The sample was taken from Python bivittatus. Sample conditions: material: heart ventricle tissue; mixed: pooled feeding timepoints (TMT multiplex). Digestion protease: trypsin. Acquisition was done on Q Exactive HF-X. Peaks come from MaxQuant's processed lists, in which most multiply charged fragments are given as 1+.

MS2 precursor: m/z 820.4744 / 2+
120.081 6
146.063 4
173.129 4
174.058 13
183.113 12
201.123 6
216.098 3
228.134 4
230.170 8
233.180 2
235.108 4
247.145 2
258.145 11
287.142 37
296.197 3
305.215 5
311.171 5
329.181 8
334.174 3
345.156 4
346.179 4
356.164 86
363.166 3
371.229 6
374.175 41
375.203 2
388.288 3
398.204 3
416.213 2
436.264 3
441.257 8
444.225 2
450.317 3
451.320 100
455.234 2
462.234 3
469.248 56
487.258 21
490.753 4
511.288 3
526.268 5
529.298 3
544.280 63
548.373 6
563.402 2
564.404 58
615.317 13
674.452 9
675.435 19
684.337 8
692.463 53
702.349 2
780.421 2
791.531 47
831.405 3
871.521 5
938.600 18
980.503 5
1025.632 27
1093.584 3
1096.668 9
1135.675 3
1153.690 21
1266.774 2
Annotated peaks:
imm(F): 120.081
a1: 146.063
int LS-CO: 173.129
b1: 174.058
int LS-H2O: 183.113
int LS: 201.123
int GAS: 216.098
int VQ: 228.134
int SF: 235.108
int FV: 247.145
int SLG: 258.145
b2: 287.142
intact tag: 305.215
int SLGA: 329.181
int SFV: 334.174
a3: 346.179
b3-H2O: 356.164
int GASF: 363.166
int LSLG: 371.229
b3: 374.175
int FVQ: 375.203
y1: 451.320
int SFVQ: 462.234
b4-H2O: 469.248
b4: 487.258
b5-H2O: 526.268
b5: 544.280
y2: 564.404
b6: 615.317
y3-H2O: 674.452
y3-NH3: 675.435
b7-H2O: 684.337
y3: 692.463
b7: 702.349
y4: 791.531
b8-H2O: 831.405
y5: 938.600
y6: 1025.632
y7: 1096.668
y8-H2O: 1135.675
y8: 1153.690
y9: 1266.774
Best candidate: [Acetyl]-MLSLGASFVQIK[TMTpro]
Confidence: very strong
PTMs: acetylation on the N-terminus and a TMTpro tag on K12
Formula: C69[13C]7H127N15[15N]2O20S
Calculated mass: 1638.9340 Da
Bonds covered: 11 of 11
Protein match: Mitogen-activated protein kinase kinase kinase 20 (MAP3K20, A0A9F3W094)
Organism: Python bivittatus
Order not shown by the fragments: none